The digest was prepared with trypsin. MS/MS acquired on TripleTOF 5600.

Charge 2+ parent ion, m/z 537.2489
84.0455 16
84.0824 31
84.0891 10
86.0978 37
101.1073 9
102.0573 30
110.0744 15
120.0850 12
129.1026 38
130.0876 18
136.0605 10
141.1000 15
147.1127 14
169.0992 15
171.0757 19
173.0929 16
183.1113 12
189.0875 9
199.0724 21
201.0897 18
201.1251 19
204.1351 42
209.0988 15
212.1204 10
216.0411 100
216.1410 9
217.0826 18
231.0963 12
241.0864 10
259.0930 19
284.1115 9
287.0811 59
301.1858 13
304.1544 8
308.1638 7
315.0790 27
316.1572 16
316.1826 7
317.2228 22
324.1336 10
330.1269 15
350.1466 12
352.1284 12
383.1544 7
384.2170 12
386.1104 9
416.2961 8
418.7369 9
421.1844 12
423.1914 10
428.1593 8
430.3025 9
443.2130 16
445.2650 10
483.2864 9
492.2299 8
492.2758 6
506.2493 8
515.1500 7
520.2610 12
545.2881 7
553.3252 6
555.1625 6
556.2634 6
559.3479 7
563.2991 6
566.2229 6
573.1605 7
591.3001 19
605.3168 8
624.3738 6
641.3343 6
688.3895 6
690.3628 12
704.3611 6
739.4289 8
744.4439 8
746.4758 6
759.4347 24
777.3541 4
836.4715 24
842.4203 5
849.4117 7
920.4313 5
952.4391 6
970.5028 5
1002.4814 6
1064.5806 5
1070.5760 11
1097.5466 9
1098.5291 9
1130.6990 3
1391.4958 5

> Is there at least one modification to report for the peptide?
Yes, the peptide is modified: phosphorylation on Y2.

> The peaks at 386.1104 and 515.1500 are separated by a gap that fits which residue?
They sit 129.0396 apart, and that matches glutamate (E) (residue mass 129.0426).

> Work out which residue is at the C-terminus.
Lysine, i.e. K.

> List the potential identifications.
AY[Phospho]AEELLGK (very high, 99%)

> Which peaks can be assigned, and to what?
84.0455: Imm-E-H2O
84.0824: Imm-K-NH3
86.0978: Imm-L/I
101.1073: Imm-K
129.1026: y1-H2O
130.0876: y1-NH3
147.1127: y1
204.1351: y2
216.0411: Imm-Y(ph)
287.0811: a2
315.0790: b2
317.2228: y3
386.1104: b3
430.3025: y4
443.2130: int. AEEL
515.1500: b4
559.3479: y5
573.1605: int. Y[Phospho]AEE
688.3895: y6
759.4347: y7

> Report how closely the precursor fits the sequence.
Calculated m/z: 537.2494; error: -0.9 ppm.

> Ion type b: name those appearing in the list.
b2, b3 and b4.

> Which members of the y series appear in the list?
y1, y2, y3, y4, y5, y6 and y7.